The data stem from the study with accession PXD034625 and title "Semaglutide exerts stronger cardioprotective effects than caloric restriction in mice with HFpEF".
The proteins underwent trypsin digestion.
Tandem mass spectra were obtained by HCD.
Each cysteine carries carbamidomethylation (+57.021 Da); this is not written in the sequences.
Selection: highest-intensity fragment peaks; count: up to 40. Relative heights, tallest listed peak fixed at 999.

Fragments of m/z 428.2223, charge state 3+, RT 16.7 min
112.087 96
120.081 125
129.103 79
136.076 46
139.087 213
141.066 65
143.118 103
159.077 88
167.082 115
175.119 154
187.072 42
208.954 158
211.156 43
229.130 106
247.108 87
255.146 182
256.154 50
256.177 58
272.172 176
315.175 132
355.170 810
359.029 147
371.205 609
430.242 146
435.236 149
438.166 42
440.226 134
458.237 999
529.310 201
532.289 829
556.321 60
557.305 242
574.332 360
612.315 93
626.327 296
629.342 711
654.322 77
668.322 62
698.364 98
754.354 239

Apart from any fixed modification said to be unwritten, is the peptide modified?
Yes, the peptide carries ammonia loss on N6.

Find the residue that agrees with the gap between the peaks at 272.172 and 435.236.
That is a gap of 163.064, so it matches tyrosine (Y) (residue mass 163.063).

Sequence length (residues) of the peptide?
11 residues long.

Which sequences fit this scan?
{"RVDSVN[Ammonia-loss]PPYPR": 0.90}

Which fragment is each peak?
R-NH3 immonium: 112.087
b2-NH3++: 120.081
Y immonium: 136.076
y1: 175.119
y2-NH3: 255.146
b2: 256.177
y2: 272.172
y5++: 315.175
y6-NH3++: 355.170
b3: 371.205
a4: 430.242
y3: 435.236
b4-H2O: 440.226
b4: 458.237
a5: 529.310
y4: 532.289
b5: 557.305
y5-NH3: 612.315
a6: 626.327
y5: 629.342
b6: 654.322

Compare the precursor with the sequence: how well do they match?
Theory gives m/z 428.2228; the error is then -1.2 ppm.

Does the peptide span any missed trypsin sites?
1 left uncut: after R1.

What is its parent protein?
Vitronectin (Vtn, P29788), residues 454 to 464.

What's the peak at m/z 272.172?
The annotation at m/z 272.172 is y2, which stands for the last 2 residues (PR), charge 1+.